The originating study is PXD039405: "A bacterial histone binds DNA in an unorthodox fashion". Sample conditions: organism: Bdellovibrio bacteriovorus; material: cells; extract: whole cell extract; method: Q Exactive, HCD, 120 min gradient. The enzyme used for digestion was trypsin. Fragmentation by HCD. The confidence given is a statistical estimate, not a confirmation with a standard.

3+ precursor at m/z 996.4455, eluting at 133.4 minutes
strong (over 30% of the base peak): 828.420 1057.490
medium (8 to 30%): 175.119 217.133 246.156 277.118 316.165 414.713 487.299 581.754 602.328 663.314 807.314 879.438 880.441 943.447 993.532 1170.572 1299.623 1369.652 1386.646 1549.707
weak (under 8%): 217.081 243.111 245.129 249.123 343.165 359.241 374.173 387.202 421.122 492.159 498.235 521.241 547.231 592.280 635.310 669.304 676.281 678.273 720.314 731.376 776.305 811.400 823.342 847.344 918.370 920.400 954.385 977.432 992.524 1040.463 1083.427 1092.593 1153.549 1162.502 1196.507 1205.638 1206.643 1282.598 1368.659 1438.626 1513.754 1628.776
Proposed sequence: FEPFAAC(+57.02)MEIGNAYSELNDPEDQLAR (99%)
Mods: carbamidomethylation on C7; Backbone bonds with an ion: 22 of 25; Source protein: Lysine--tRNA ligase (lysS, A0A150WCT3)
Interpreted peaks: 175.119 (y1), 217.081 (int SE), 217.133 (int PF-CO), 243.111 (int GNA), 245.129 (int PF), 246.156 (y2), 249.123 (a2), 277.118 (b2), 316.165 (int PFA), 359.241 (y3), 374.173 (b3), 387.202 (int PFAA), 414.713 (y7++), 421.122 (int C(+57.02)ME), 487.299 (y4), 492.159 (int AC(+57.02)ME), 521.241 (b4), 547.231 (int PFAAC(+57.02)), 592.280 (b5), 602.328 (y5), 663.314 (b6), 678.273 (int PFAAC(+57.02)M), 731.376 (y6), 811.400 (y7-NH3), 823.342 (b7), 828.420 (y7), 943.447 (y8), 954.385 (b8), 1040.463 (y9-NH3), 1057.490 (y9), 1083.427 (b9), 1153.549 (y10-NH3), 1170.572 (y10), 1196.507 (b10), 1282.598 (y11-NH3), 1299.623 (y11), 1386.646 (y12), 1438.626 (b13), 1549.707 (y13)